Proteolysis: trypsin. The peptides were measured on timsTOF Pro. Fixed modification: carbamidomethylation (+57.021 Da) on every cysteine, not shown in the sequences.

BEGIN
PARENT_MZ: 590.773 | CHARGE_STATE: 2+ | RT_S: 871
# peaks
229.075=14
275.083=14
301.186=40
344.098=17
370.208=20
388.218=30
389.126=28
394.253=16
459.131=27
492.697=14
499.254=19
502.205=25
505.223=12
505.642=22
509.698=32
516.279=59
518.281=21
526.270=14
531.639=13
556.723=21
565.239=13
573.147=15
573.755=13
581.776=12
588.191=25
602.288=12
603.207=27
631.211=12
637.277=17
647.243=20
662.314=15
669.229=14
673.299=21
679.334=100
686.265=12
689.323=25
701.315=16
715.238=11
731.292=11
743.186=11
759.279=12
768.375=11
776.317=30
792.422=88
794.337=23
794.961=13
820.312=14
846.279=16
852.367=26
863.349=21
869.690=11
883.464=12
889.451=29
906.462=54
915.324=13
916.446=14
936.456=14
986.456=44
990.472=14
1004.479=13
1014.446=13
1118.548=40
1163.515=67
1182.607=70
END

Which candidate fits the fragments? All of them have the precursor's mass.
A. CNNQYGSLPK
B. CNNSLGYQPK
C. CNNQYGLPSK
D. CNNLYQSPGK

(D)
Matched b and y ions stand at 4 for A, 4 for B, 4 for C and 9 for D.

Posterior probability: 0.99
Explained peaks: 275.083 (b2) | 301.186 (y3) | 370.208 (y4-H2O) | 388.218 (y4) | 389.126 (b3) | 499.254 (y5-NH3) | 502.205 (b4) | 516.279 (y5) | 581.776 (parent-H2O²⁺) | 662.314 (y6-NH3) | 679.334 (y6) | 792.422 (y7) | 863.349 (b7-NH3) | 889.451 (y8-NH3) | 906.462 (y8)